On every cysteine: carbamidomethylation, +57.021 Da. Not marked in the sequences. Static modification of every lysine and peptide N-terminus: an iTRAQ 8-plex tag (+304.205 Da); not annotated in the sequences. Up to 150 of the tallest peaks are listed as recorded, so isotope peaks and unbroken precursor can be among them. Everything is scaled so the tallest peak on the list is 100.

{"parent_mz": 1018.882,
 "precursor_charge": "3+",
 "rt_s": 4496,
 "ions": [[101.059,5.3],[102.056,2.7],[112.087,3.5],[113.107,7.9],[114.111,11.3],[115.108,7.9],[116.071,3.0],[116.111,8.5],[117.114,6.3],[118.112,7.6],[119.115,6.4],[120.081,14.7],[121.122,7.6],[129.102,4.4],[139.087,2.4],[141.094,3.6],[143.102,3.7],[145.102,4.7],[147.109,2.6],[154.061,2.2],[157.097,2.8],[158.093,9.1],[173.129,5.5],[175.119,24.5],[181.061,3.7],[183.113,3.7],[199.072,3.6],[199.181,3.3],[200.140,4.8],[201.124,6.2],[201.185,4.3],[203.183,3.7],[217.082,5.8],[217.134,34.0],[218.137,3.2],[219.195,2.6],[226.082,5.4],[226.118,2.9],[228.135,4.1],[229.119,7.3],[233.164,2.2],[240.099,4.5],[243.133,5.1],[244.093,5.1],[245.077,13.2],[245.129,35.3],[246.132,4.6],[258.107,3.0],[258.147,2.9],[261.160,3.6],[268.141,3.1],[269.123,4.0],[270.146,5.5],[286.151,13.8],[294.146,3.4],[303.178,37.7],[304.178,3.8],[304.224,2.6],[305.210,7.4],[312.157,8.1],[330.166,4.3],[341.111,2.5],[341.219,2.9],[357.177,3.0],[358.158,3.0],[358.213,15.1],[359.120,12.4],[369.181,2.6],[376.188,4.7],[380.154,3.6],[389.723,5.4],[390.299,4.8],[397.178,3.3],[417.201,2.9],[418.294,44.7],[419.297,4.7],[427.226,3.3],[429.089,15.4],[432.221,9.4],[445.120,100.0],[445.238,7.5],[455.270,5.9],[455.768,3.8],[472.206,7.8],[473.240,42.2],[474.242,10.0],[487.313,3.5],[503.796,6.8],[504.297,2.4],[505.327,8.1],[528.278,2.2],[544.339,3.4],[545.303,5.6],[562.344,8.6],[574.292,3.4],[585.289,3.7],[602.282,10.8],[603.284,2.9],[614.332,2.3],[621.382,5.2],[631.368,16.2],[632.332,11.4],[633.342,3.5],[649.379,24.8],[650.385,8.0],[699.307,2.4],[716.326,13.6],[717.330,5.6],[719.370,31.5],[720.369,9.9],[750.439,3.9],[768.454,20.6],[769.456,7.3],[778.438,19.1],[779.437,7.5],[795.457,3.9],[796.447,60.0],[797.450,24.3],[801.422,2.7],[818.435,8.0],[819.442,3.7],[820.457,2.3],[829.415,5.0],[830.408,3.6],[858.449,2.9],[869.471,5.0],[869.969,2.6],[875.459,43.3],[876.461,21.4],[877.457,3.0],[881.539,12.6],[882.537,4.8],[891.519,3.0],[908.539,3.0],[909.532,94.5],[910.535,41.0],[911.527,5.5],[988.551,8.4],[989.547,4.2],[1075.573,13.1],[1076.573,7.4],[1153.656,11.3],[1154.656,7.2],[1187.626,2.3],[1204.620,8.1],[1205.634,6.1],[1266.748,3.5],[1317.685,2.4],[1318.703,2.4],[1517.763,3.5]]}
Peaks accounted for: {"175.119": "y1 +R", "303.178": "y2 +Q", "432.221": "y3 +E", "545.303": "y4 +L", "632.332": "y5 +S", "719.370": "y6 +S", "818.435": "y7 +V", "875.459": "y8 +G", "988.551": "y9 +L", "1075.573": "y10 +S", "1204.620": "y11 +E", "1317.685": "y12 +L", "418.294": "b1 +I", "505.327": "b2 +S", "562.344": "b3 +G", "649.379": "b4 +S", "796.447": "b5 +F", "909.532": "b6 +L", "1153.656": "b8 +PF", "1266.748": "b9 +L", "158.093": "y1-NH3", "286.151": "y2-NH3", "528.278": "y4-NH3", "614.332": "y5-H2O", "801.422": "y7-NH3", "858.449": "y8-NH3", "487.313": "b2-H2O", "544.339": "b3-H2O", "631.368": "b4-H2O", "778.438": "b5-H2O", "891.519": "b6-H2O", "390.299": "a1", "621.382": "a4", "768.454": "a5", "881.539": "a6", "129.102": "internal GV-CO", "157.097": "internal GV", "173.129": "internal SL-CO", "183.113": "internal SL-H2O", "199.072": "internal ES-H2O", "200.140": "internal NL-CO", "201.124": "internal SL", "217.082": "internal ES", "217.134": "internal PF-CO", "226.082": "internal EN-H2O", "228.135": "internal NL", "229.119": "internal LD", "233.164": "internal FL-CO", "240.099": "internal EQ-H2O", "243.133": "internal LE", "244.093": "internal EN", "245.077": "internal DE", "245.129": "internal PF", "258.107": "internal EQ", "258.147": "internal SLG", "261.160": "internal FL", "312.157": "internal LES-H2O", "330.166": "internal LES", "341.111": "internal DEN-H2O", "341.219": "internal NLL", "357.177": "internal ENL", "358.158": "internal LDE", "358.213": "internal FLP", "359.120": "internal DEN", "376.188": "internal FLD", "417.201": "internal SSLE", "445.238": "internal SFLP", "472.206": "internal LDEN", "473.240": "internal PFLD", "602.282": "internal PFLDE", "716.326": "internal PFLDEN", "102.056": "E immonium", "112.087": "R-NH3 immonium", "305.210": "cleaved tag", "113.107": "tag reporter", "114.111": "tag reporter", "115.108": "tag reporter", "116.111": "tag reporter", "117.114": "tag reporter", "118.112": "tag reporter", "119.115": "tag reporter", "121.122": "tag reporter", "218.137": "internal PF-CO isotope", "246.132": "internal PF isotope", "304.178": "y2 isotope", "419.297": "b1 isotope", "474.242": "internal PFLD isotope", "603.284": "internal PFLDE isotope", "633.342": "y5 isotope", "650.385": "b4 isotope", "717.330": "internal PFLDEN isotope", "720.369": "y6 isotope", "769.456": "a5 isotope", "779.437": "b5-H2O isotope", "797.450": "b5 isotope", "819.442": "y7 isotope", "820.457": "y7 2nd isotope", "876.461": "y8 isotope", "877.457": "y8 2nd isotope", "882.537": "a6 isotope", "910.535": "b6 isotope", "911.527": "b6 2nd isotope", "989.547": "y9 isotope", "1076.573": "y10 isotope", "1154.656": "b8 isotope", "1205.634": "y11 isotope", "1318.703": "y12 isotope"}
Candidate peptides: {"ISGSFLPFLDENLLESLGVSSLEQR": "99%"}
PTMs: only the fixed ones
Monoisotopic mass: 3053.6228 Da
Explained intensity: 81%
Bond coverage: 20 of 24
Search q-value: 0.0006
Measured neutral mass: 3053.624 Da
Residues the ladder does not order: P7-F8, D10-L13

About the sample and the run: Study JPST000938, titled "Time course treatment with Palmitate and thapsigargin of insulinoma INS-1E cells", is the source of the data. Taxonomy: Rattus rattus. The sample: material: INS-1E insulinoma cells; strain: INS-1E. Protein cleavage by trypsin. Spectra from LTQ Orbitrap Velos, fragmentation method HCD.